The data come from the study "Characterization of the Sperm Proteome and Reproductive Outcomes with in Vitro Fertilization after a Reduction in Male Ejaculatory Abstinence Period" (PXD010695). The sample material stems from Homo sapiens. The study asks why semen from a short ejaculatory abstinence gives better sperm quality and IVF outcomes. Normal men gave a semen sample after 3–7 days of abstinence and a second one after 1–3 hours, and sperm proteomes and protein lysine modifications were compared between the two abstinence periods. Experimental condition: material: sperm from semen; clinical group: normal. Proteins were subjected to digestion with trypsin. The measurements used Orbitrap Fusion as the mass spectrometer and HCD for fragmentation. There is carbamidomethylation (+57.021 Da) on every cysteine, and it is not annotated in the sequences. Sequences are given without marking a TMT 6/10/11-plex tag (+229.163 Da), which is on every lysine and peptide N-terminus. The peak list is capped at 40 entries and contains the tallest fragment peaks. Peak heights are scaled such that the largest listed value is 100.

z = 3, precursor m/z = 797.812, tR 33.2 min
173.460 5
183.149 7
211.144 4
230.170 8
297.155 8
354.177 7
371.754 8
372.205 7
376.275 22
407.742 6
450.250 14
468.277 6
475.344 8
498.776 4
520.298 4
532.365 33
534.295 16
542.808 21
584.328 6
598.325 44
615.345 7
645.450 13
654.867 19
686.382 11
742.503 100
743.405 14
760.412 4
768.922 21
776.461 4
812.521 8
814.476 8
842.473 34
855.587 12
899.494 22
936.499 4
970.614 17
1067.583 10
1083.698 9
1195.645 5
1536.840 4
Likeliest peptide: THFAGVGPAQLLDLPLGVK
Match confidence: near certain, 99%
Modifications: only the fixed ones
Formula: C106[13C]8H185N25[15N]2O28
Calculated monoisotopic mass: 2390.4091 Da
Intensity explained: 90%
Backbone bonds with an ion: 17 of 18
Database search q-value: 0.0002
Taxon: Homo sapiens
Measured neutral mass: 2390.414 Da
Peak assignments: internal-LP-CO = 183.149, internal-LP = 211.144, intact tag = 230.170, internal-PAQ = 297.155, internal-GPAQ = 354.177, y5++ = 371.754, b5++ = 372.205, y1 = 376.275, b7++ = 450.250, b2 = 468.277, y2 = 475.344, b8++ = 498.776, y3 = 532.365, b9++ = 534.295, b10++ = 598.325, b3 = 615.345, y4 = 645.450, b11++ = 654.867, b4 = 686.382, y5 = 742.503, b5 = 743.405, b13-NH3++ = 760.412, b13++ = 768.922, a6 = 814.476, b6 = 842.473, y6 = 855.587, b7 = 899.494, y7 = 970.614, b9 = 1067.583, y8 = 1083.698, b10 = 1195.645, b13 = 1536.840